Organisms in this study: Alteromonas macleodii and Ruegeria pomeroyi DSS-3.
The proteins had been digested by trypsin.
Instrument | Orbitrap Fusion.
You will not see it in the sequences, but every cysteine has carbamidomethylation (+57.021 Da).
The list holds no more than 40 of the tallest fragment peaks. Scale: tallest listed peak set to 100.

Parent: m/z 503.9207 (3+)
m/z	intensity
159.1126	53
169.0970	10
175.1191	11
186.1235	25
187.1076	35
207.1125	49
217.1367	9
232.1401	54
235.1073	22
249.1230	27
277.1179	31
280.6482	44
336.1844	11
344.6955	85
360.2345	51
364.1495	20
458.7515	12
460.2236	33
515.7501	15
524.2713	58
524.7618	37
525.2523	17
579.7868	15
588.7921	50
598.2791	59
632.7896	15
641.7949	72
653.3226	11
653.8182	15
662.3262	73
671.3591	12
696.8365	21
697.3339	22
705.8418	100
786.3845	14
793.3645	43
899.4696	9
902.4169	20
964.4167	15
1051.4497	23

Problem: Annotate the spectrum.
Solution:
360.23  y3
344.70  y6^2
458.75  y8^2
524.27  y9^2
588.79  y10^2
662.33  y11^2
705.84  y12^2
187.11  b2
671.36  y6-NH3
336.18  y6-NH3^2
786.38  y7-NH3
899.47  y8-NH3
579.79  y10-H2O^2
653.32  y11-H2O^2
653.82  y11-NH3^2
696.84  y12-H2O^2
697.33  y12-NH3^2
169.10  b2-H2O
159.11  a2
207.11  int. SF-CO
235.11  int. SF
249.12  int. FE-CO
277.12  int. FE
364.15  int. SFE

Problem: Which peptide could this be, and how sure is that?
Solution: VSFEMLDGRDGRK [firm, 99%]